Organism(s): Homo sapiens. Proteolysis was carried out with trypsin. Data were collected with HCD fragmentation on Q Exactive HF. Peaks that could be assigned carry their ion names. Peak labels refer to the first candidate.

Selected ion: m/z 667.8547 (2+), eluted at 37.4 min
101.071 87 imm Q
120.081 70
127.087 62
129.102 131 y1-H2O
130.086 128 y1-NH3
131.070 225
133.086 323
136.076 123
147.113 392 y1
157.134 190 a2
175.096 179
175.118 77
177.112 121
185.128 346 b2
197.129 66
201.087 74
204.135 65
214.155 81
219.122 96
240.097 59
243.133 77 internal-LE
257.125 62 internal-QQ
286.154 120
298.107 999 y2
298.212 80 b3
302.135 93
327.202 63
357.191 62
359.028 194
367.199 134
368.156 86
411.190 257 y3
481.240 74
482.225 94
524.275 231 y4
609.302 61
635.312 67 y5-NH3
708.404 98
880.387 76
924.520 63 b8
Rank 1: LALEQQQLIC[Trioxidation]K
Match confidence: fairly confident, 90%
Formula: C56H99N15O20S | Calculated mass: 1333.6912 Da | Intensity explained: 53% | Cleavages seen: 6 of 10 | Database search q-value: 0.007 | Measured neutral mass: 1333.695 Da | Order taken from the database: L1-A2, E4-Q7